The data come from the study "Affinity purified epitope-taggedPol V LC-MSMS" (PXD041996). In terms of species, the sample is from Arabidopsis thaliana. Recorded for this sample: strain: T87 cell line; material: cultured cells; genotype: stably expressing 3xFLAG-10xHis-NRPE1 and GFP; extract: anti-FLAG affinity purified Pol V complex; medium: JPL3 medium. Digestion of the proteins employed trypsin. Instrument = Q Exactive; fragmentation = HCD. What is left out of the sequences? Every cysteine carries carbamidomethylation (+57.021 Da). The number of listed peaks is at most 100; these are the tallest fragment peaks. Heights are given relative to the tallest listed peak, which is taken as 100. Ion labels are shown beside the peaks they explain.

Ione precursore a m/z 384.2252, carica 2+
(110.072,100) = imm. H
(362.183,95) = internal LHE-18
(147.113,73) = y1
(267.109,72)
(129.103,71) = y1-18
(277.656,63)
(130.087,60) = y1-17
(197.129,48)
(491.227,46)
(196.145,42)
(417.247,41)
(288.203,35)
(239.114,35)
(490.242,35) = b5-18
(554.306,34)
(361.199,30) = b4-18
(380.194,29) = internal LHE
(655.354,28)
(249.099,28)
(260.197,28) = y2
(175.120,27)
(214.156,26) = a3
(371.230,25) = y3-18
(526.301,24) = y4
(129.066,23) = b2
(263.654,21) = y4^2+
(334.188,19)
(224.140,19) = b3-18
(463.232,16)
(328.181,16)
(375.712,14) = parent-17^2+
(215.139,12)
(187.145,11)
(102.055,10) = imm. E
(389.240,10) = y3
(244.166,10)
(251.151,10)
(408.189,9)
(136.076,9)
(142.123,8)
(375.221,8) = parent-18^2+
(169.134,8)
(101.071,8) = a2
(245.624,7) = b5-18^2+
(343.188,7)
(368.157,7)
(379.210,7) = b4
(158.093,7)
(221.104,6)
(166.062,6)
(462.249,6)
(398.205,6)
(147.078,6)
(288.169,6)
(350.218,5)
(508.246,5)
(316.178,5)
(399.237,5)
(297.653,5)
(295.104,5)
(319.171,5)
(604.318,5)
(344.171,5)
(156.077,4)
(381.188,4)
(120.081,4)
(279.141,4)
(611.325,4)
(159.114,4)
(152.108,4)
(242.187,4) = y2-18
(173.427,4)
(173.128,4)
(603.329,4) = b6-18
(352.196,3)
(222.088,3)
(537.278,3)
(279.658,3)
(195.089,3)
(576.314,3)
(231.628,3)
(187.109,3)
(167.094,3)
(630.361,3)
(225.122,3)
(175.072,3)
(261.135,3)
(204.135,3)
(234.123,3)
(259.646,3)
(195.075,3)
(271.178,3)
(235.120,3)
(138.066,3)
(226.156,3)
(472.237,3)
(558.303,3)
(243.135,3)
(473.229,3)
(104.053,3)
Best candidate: GALHELK [0.98]
Monoisotopic mass: 766.4337 Da | Matched intensity: 47% | Bonds covered: 5 of 6 | Order not shown by the fragments: G1-A2